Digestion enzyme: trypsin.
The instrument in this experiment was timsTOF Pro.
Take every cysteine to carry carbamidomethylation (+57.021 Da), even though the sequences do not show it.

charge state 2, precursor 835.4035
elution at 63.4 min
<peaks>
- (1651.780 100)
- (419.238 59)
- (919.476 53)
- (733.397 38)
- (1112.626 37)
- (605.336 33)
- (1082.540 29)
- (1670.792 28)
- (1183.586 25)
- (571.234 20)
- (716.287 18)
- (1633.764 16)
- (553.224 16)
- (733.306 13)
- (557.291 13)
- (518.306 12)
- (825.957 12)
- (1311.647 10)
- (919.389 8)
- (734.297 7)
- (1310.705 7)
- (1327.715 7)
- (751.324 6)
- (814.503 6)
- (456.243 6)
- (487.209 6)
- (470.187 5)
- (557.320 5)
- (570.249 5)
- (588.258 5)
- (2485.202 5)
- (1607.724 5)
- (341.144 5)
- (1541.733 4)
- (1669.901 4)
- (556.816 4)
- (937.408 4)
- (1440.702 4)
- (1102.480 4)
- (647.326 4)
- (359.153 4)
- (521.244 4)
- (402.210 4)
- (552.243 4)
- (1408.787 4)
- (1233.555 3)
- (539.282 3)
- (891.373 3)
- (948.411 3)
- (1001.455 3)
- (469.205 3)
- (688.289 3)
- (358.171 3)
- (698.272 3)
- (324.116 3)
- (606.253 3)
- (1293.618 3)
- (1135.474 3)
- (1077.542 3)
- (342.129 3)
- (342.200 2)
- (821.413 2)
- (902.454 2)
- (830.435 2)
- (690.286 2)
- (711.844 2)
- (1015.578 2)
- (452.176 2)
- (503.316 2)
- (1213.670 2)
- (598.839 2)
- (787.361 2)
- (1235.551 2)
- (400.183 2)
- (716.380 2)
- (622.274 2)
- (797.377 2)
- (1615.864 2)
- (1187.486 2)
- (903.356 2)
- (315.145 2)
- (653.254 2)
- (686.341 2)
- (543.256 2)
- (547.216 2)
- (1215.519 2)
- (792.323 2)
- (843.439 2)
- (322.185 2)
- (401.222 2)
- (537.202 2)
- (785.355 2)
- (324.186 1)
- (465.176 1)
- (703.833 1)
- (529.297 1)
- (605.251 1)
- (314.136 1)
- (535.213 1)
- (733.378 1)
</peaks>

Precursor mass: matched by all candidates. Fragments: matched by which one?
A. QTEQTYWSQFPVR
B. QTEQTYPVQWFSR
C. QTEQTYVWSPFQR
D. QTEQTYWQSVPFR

QTEQTYWQSVPFR, choice D. Matched b and y fragment ions: 13 for A, 10 for B, 10 for C and 16 for D.

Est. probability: 99%
Peaks accounted for: 315.145 is internal WQ, 322.185 is y2, 341.144 is b3-H2O, 342.129 is b3-NH3, 359.153 is b3, 402.210 is y3-NH3, 419.238 is y3, 469.205 is b4-H2O, 470.187 is b4-NH3, 487.209 is b4, 518.306 is y4, 570.249 is b5-H2O, 571.234 is b5-NH3, 588.258 is b5, 605.336 is y5, 647.326 is y10-H2O(2+), 711.844 is y11-H2O(2+), 716.380 is y6-NH3, 733.306 is b6-H2O, 733.397 is y6, 734.297 is b6-NH3, 751.324 is b6, 902.454 is y7-NH3, 919.389 is b7-H2O, 919.476 is y7, 937.408 is b7, 1082.540 is y8, 1135.474 is b9-NH3, 1183.586 is y9, 1233.555 is b10-H2O, 1293.618 is y10-H2O, 1311.647 is y10, 1440.702 is y11, 1541.733 is y12